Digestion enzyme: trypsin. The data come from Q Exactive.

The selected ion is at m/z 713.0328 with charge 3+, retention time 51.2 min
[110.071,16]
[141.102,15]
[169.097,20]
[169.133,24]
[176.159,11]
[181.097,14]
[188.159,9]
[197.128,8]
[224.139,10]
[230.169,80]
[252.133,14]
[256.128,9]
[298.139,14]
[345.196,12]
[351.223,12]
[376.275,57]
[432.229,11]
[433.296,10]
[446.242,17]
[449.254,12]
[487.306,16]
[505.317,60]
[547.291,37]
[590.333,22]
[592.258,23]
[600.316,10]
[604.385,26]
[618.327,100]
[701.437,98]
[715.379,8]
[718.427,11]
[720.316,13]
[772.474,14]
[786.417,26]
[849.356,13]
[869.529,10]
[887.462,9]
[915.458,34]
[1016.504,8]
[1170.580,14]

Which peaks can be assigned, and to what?
376.275: y1; 505.317: y2; 604.385: y3; 701.437: y4; 351.223: y4++; 772.474: y5; 869.529: y6; 446.242: b2; 547.291: b3; 618.327: b4; 715.379: b5; 786.417: b6; 915.458: b7; 1016.504: b8; 487.306: y2-H2O; 600.316: b4-H2O; 1170.580: b10-H3PO4; 590.333: a4; 887.462: a7; 141.102: int(AP-CO); 169.097: int(AP); 169.133: int(PV-CO); 197.128: int(PV); 298.139: int(PAE); 230.169: intact tag

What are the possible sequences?
(+229.16)-SETAPAETAT(+79.97)PAPVEK(+229.16) (98%)

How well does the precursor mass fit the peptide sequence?
The calculated m/z is 713.0325, so the error is +0.4 ppm.